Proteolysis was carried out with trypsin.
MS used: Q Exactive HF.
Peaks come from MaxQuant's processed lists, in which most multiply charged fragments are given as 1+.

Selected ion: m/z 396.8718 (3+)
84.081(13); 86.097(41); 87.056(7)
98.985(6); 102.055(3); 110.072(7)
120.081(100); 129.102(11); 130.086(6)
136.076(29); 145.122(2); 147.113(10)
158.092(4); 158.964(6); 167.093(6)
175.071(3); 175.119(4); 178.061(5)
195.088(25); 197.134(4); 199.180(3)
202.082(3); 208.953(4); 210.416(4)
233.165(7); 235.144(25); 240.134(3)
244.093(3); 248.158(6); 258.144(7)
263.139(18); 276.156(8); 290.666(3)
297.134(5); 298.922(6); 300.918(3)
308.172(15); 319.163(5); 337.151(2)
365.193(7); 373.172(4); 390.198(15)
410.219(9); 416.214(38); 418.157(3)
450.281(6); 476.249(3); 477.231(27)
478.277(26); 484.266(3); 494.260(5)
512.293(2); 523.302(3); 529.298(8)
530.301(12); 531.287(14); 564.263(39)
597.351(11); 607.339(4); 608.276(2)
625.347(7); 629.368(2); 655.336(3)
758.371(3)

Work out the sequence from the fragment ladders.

Neutral precursor mass: 1187.594 Da, from m/z 396.8718 at charge 3+.

y ions in order from the C-terminus, measured from water plus a proton (19.018):
y1 147.113: +128.095 = K
y2 276.156: +129.043 = E
y3 390.198: +114.042 = N
y4 477.231: +87.033 = S
y5 564.263: +87.032 = S
Delta (MH+ - last y): 624.34 = an open gap

b ladder, starting at 1.007 for a proton, read from the N-terminus:
b2 195.088: +194.081 = a gap, perhaps G + H
b3 308.172: +113.084 = L/I
b5 478.277: +170.105 = a gap, perhaps A + V, or G + L/I
b6 625.347: +147.070 = F

So far the sequence reads <gap 194.081>L<gap 170.105>FSSNEK, with masses in place of the unread parts. L is written for L/I.

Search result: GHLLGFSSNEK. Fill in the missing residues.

Gap 194.081 -> GH (194.080)
Gap 170.105 -> LG (170.106)
Total: 1187.593 Da calculated, 1187.594 Da from the precursor.

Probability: 99%
Peak assignments:
y1+ 147.11
y2+ 276.16
y3+ 390.20
y4+ 477.23
y5+ 564.26
b2+ 195.09
b3+ 308.17
b5+ 478.28
b6+ 625.35
y1-H2O+ 129.10
y1-NH3+ 130.09
y2-H2O+ 258.14
y3-NH3+ 373.17
b6-H2O+ 607.34
a2+ 167.09
a5+ 450.28
a6+ 597.35
int SS 175.07
int SN 202.08
int NE 244.09
int SSNE 418.16
immonium K-NH3 84.08
immonium L/I 86.10
immonium N 87.06
immonium E 102.06
immonium H 110.07
immonium F 120.08